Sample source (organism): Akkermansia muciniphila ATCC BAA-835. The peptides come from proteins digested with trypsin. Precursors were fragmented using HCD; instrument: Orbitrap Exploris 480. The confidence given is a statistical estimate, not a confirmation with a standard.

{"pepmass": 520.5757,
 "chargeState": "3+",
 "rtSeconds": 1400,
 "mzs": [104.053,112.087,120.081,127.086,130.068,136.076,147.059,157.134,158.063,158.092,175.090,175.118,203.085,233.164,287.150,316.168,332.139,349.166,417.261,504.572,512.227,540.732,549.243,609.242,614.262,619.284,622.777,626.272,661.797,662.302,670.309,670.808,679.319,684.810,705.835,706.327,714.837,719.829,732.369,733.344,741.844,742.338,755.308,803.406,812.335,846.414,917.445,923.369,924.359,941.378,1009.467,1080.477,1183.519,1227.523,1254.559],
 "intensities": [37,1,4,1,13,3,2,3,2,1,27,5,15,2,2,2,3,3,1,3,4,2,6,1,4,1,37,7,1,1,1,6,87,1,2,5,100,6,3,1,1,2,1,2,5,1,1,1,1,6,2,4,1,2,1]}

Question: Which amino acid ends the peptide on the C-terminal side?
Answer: Arginine (R)

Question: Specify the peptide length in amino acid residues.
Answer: Peptide length = 12 residues.

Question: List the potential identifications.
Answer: MALFREGENYC[Propionamide]R, 0.90

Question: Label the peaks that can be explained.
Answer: [(714.837, "y11++"), (679.319, "y10++"), (622.777, "y9++"), (104.053, "M immonium"), (175.090, "a2"), (203.085, "b2"), (626.272, "y4"), (941.378, "y7"), (549.243, "y8++"), (670.808, "y10-NH3++"), (175.118, "y1"), (706.327, "y11-NH3++"), (812.335, "y6"), (614.262, "y9-NH3++"), (512.227, "y3"), (120.081, "F immonium"), (136.076, "Y immonium"), (349.166, "y2"), (332.139, "y2-NH3"), (1227.523, "y9-NH3"), (316.168, "b3"), (705.835, "y11-H2O++"), (540.732, "y8-NH3++"), (670.309, "y10-H2O++"), (158.092, "y1-NH3"), (417.261, "int LFR"), (755.308, "y5"), (924.359, "y7-NH3"), (609.242, "y4-NH3"), (923.369, "y7-H2O"), (112.087, "R-NH3 immonium")]